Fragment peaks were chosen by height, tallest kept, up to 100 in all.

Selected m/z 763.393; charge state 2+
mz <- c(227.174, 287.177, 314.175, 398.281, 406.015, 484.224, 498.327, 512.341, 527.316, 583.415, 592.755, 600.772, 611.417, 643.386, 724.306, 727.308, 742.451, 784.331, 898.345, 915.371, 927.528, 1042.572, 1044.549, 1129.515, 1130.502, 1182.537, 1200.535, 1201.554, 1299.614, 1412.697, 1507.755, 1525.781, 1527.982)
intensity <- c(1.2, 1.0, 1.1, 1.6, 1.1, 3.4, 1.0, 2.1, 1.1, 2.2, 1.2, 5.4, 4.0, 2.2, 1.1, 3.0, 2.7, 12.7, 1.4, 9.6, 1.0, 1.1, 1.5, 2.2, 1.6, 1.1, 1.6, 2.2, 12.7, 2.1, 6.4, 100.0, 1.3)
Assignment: LLVAK(hib)MGQDGHDR [90%]
PTMs: hydroxyisobutyrylation on K5; Formula: C64H108N20O21S; Share of listed intensity explained: 87%; Backbone bonds with an ion: 9 of 12; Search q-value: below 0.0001; Source protein: Methylmalonyl-CoA mutase, mitochondrial (Mmut, P16332); Protein positions: 615-627; Residues the ladder does not order: G10-R13
Peak annotations:
227.17,b2
484.22,y4
498.33,internal-LVAK(hib)
583.42,a5
600.77,y10^2
611.42,b5
727.31,y6
742.45,b6
784.33,y7
898.35,y8-17
915.37,y8
927.53,b8
1042.57,b9
1129.52,y9
1182.54,y10-18
1200.54,y10
1299.61,y11
1412.70,y12
1525.78,p

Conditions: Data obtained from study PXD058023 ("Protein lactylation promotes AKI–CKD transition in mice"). Source organism: Mus musculus. Kidney tissue ground in liquid nitrogen and lysed in 8 M urea with deacetylase inhibitors (NAM, TSA). Proteins reduced with DTT, alkylated with iodoacetamide and digested with trypsin. Lactyl-lysine peptides enriched, analysed by LC-MS/MS on a timsTOF Pro. Conditions of this sample: material: kidney. enzyme=trypsin. What were the spectra measured on? timsTOF Pro. Note that fragments of known charge are reported as if singly charged.